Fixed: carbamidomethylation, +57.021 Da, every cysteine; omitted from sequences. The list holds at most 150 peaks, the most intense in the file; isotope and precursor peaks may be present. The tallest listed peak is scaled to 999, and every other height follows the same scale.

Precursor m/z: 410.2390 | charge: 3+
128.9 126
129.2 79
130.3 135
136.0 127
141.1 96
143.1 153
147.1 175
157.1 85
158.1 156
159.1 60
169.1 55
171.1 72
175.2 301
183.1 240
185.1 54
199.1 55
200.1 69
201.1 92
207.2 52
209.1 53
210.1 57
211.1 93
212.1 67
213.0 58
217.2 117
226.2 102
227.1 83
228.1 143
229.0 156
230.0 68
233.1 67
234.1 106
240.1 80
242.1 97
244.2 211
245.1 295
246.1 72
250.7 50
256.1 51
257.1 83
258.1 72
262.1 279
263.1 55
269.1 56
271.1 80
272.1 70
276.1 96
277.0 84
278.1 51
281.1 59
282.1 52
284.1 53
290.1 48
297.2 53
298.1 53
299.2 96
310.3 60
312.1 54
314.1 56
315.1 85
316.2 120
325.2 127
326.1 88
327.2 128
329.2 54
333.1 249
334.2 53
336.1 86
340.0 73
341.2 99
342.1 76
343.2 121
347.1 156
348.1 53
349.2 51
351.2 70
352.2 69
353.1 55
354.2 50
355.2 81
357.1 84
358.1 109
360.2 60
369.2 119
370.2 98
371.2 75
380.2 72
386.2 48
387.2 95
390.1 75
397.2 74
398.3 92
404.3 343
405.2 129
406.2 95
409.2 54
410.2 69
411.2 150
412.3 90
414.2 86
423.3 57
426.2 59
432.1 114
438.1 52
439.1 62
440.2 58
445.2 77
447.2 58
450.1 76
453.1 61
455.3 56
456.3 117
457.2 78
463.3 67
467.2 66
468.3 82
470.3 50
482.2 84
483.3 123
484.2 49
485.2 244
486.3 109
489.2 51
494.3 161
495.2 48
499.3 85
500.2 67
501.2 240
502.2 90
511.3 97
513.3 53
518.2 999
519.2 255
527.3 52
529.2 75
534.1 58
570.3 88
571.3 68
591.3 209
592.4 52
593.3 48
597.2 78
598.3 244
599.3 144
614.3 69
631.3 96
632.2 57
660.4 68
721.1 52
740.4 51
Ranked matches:
1. DKVAALINAASR, confident
Formula: C52H93N17O17; Monoisotopic mass: 1227.6935 Da; Error: +1.3 ppm; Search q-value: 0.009; Taxon: Trichodesmium erythraeum; Precursor neutral mass: 1227.695 Da; Order not fixed by the main ion series: D1-V3, N8-A9
Fragment matches: 157.1 y1-H2O, 175.2 y1, 245.1 y2-NH3, 262.1 y2, 316.2 y6 2+ or y3-NH3, 333.1 y3, 343.2 b3, 387.2 y4-NH3, 414.2 b4, 485.2 b5, 486.3 b5 isotope, 501.2 y5-NH3, 502.2 y5-NH3 isotope, 518.2 y5, 519.2 y5 isotope, 598.3 b6, 631.3 y6

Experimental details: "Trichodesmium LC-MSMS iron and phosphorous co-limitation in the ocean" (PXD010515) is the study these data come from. Species of origin: Trichodesmium erythraeum IMS101. Experimental condition: strain: IMS101. Digest: trypsin. Mass spectrometer used: Orbitrap Fusion. MS2 resolution: low (0.5 m/z tolerance).